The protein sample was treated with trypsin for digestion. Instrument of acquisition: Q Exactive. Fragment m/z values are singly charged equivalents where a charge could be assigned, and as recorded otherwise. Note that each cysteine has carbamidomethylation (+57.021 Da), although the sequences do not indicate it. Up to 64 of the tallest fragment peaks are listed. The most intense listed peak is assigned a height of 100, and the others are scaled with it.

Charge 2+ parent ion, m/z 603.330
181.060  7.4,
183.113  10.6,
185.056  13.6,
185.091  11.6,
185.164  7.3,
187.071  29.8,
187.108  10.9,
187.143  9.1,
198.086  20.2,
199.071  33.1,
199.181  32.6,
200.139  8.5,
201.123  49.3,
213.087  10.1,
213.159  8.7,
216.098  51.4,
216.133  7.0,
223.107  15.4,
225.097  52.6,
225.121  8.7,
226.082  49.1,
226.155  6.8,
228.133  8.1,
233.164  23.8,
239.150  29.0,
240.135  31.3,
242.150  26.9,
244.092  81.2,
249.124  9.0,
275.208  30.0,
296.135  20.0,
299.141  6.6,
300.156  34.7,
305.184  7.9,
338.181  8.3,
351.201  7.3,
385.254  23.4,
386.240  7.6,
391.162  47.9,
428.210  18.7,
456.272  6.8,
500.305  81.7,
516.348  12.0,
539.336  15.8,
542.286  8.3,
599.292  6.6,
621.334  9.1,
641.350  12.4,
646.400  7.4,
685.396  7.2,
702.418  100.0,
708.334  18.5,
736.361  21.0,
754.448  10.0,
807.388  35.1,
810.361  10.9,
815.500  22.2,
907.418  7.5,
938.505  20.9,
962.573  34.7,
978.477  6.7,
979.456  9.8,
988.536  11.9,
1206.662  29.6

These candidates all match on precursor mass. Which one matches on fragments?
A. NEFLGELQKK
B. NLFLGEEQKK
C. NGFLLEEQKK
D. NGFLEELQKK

A - NEFLGELQKK.

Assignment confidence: very strong
Ions assigned:
y6: 702.418
b2: 244.092
a2: 216.098
b2-H2O: 226.082
b3: 391.162
internal LGE: 300.156
y8: 962.573
y2: 275.208
y3-H2O: 385.254
y7: 815.500
y4: 516.348
y3-NH3: 386.240
y6-NH3: 685.396